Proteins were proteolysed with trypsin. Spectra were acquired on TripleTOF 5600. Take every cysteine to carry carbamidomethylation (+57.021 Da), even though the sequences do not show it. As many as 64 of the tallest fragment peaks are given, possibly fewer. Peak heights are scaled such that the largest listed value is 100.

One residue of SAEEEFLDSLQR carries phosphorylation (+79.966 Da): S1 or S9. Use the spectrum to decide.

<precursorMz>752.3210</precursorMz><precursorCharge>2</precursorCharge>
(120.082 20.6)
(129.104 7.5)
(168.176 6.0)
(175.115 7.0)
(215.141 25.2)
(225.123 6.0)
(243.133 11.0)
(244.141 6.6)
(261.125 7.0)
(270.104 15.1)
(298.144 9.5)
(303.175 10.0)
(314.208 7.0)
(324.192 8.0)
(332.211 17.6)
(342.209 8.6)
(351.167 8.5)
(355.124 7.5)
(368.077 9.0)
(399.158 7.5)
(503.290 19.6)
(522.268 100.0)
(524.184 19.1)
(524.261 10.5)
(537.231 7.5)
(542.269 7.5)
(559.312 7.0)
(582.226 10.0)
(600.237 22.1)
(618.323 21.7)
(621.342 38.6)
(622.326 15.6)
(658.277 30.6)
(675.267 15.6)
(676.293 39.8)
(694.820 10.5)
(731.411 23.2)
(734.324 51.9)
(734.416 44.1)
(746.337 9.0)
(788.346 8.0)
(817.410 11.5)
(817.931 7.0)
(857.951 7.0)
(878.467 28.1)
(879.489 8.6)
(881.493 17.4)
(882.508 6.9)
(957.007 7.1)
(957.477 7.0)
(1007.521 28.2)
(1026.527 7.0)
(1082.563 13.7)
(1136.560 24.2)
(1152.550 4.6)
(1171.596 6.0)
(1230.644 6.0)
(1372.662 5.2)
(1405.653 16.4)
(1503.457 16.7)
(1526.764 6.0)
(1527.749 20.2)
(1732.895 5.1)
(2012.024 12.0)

The ions y7 at 878.467, y8 at 1007.521 and y9 at 1136.560 fit S1 and not S9. The position is S1, as in S(ph)AEEEFLDSLQR.

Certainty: 0.99
Peaks accounted for: {"imm F": 120.082, "b3-98": 270.104, "y2": 303.175, "b4-98": 399.158, "y4": 503.290, "y5": 618.323, "b6-98": 675.267, "y6": 731.411, "b7-98": 788.346, "y7": 878.467, "y8": 1007.521, "y9": 1136.560}
Probable second peptide in the scan: ELVAEGKPEAFGGSFLVPSYR, charge 3, m/z 751.72; its peaks: b2 243.133, y4 522.268, y6 734.416, y7 881.493, y10 1082.563, b11 1171.596, y14 1526.764